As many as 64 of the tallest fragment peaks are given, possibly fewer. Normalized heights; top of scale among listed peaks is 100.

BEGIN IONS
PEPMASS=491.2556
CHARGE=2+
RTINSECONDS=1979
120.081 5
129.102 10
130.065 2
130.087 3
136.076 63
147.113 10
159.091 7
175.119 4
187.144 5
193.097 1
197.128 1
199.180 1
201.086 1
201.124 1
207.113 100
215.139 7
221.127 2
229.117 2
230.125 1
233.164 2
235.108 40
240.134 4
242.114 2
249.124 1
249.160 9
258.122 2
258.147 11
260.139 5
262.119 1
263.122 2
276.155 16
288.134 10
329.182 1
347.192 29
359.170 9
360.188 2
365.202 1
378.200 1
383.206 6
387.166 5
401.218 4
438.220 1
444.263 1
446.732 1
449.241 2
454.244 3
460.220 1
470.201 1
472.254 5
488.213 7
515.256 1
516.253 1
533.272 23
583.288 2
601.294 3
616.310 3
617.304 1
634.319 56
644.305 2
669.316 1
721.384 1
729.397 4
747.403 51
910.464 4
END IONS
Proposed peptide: AYITWAEK (confident, 99%)
Mods: none
Molecular formula: C47H68N10O13
Bond coverage: 7 of 7
Precursor neutral mass: 980.497 Da
Explained peaks: {"y1 +K": 147.113, "y2 +E": 276.155, "y3 +A": 347.192, "y4 +W": 533.272, "y5 +T": 634.319, "y6 +I": 747.403, "y7 +Y": 910.464, "b2 +AY": 235.108, "b4 +IT": 449.241, "y1-H2O": 129.102, "y1-NH3": 130.087, "y2-H2O": 258.147, "y3-H2O": 329.182, "y4-H2O": 515.256, "y5-H2O": 616.310, "y6-H2O": 729.397, "y6-H2O++": 365.202, "y7-H2O++": 446.732, "b5-H2O": 617.304, "a2": 207.113, "internal IT-CO": 187.144, "internal IT-H2O": 197.128, "internal AE": 201.086, "internal IT": 215.139, "internal WA": 258.122, "internal TW-CO": 260.139, "internal TW": 288.134, "internal TWA": 359.170, "internal YIT": 378.200, "internal ITW-H2O": 383.206, "internal WAE": 387.166, "internal ITW": 401.218, "internal ITWA": 472.254, "internal TWAE": 488.213, "imm(Y)": 136.076, "imm(W)": 159.091}

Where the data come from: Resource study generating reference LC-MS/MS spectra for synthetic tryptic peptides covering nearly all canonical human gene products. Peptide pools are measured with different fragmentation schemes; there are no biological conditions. Experimental condition: run type: standard. Fragmentation | HCD. The sample consists of synthetic peptides.